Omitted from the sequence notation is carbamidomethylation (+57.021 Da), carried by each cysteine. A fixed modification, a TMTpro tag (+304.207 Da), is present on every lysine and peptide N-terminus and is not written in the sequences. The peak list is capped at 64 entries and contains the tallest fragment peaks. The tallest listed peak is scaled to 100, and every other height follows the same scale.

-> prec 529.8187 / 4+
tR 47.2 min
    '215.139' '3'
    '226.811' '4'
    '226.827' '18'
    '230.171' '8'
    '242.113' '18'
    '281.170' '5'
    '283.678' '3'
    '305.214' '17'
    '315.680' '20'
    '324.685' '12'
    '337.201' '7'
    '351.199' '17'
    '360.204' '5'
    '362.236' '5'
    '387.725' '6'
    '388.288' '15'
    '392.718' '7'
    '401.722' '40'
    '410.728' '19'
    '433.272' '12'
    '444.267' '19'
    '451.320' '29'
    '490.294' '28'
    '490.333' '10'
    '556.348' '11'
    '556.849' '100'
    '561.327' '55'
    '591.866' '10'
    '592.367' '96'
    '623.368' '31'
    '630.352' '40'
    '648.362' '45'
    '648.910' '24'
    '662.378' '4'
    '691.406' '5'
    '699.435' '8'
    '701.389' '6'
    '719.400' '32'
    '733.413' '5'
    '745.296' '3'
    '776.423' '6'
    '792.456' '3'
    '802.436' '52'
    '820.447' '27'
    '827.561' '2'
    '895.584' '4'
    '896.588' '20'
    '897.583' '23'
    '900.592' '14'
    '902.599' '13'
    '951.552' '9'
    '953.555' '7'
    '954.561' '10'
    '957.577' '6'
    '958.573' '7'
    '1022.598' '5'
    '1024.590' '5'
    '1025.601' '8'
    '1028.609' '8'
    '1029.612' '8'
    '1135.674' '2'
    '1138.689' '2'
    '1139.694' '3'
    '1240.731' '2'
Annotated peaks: y1+ +K 451.32 | y2++ +D 283.68 | y3+ +G 623.37 | y5++ +GK 556.85 | y6++ +A 592.37 | y7++ +L 648.91 | y8++ +T 699.44 | b1+ +G 362.24 | b2+ +A 433.27 | b3+ +G 490.29 | b4+ +A 561.33 | b5+ +S 648.36 | b6+ +A 719.40 | b7+ +T 820.45 | b5-H2O+ 630.35 | b6-H2O+ 701.39 | b7-H2O+ 802.44 | a6+ 691.41 | a7+ 792.46 | int. TL 215.14 | int. GK 490.33 | int. GKGD 662.38 | tag ion 305.21
Likeliest peptide: GAGASATLAGKGDK
Assignment confidence: 99%
Next best: none
Modified residues: only the fixed ones | Chemical formula: C73[13C]21H161N19[15N]6O28 | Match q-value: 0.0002 | Taxon: Bdellovibrio bacteriovorus | Precursor neutral mass: 2115.246 Da | Residues the ladder does not order: G10-K11

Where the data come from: The sample was obtained from Bdellovibrio bacteriovorus HD100. Experimental condition: strain: HD100 and K-12 MG1655; material: cell pellet; genotype: wild type; medium: Ca/HEPES buffer. Proteins were digested with trypsin. Instrument = Orbitrap Fusion Lumos.